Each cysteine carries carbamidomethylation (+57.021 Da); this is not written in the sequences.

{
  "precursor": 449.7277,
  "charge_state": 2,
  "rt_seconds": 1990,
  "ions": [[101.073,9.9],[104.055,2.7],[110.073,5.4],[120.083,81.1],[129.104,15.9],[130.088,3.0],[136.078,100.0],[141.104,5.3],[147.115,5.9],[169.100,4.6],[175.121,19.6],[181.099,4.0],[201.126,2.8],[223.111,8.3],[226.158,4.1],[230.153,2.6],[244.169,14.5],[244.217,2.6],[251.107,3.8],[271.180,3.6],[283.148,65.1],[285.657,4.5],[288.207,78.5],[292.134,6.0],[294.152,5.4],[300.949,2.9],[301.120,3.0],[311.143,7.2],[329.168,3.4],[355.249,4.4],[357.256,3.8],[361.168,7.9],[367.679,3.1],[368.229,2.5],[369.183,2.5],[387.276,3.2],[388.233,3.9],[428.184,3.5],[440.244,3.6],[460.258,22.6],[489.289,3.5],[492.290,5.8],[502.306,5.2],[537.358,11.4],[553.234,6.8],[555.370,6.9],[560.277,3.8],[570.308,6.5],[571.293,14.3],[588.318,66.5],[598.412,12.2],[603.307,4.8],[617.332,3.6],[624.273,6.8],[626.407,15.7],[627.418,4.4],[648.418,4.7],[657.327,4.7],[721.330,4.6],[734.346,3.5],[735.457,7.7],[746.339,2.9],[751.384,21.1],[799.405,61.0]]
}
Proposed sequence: FYQGDIR (90%)
PTMs: none
Calculated mass: 897.4345 Da
Precursor error: +7.1 ppm
Cleavages seen: 5 of 6
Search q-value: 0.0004
Measured neutral mass: 897.441 Da
Assignments: 136.078 (imm(Y)) | 120.083 (imm(F)) | 288.207 (y(2)) | 588.318 (y(5)) | 283.148 (a(2)) | 460.258 (y(4)) | 751.384 (y(6)) | 175.121 (y(1)) | 571.293 (y(5)-NH3) | 101.073 (imm(Q)) | 311.143 (b(2)) | 570.308 (y(5)-H2O) | 292.134 (internal YQ) | 285.657 (y(5)-H2O^2) | 271.180 (y(2)-NH3) | 367.679 (y(6)-NH3^2) | 301.120 (internal QGD)
Likely interfering peptide: RVVISAPASGDM[Oxidation]K (3+, m/z 449.58): 147.115 (y(1)) | 294.152 (y(2)) | 355.249 (b(3)) | 553.234 (y(5)) | 555.370 (b(5)) | 624.273 (y(6)) | 626.407 (b(6)) | 721.330 (y(7))

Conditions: Sample conditions: material: bacterial cells; medium: meat simulation medium; time: exponential growth phase. Cleaved with trypsin. Acquisition details: instrument Q Exactive HF-X, fragmentation HCD.